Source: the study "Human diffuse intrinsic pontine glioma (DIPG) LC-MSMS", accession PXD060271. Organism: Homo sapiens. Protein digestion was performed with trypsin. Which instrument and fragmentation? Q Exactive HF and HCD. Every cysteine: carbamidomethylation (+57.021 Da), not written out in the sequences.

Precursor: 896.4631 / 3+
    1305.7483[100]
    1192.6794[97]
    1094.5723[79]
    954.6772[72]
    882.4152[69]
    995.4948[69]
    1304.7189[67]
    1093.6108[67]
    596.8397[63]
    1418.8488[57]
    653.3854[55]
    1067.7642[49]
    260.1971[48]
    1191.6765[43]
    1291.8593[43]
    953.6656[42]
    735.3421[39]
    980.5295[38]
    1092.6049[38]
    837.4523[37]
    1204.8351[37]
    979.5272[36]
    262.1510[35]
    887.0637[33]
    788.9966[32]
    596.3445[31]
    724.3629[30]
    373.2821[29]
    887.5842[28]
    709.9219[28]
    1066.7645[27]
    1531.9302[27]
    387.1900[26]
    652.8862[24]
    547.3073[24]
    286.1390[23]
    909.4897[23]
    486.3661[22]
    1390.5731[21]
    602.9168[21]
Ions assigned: {"y2 +SR": 262.1510, "y6": 735.3421, "y7 +F": 882.4152, "y8 +I": 995.4948, "y9 +V": 1094.5723, "y11 +PI": 1304.7189, "b3 +AVD": 286.1390}
Candidate peptides:
  AVDLLNYTQW[+31.9898]FPIVIFFNPDSR (35%)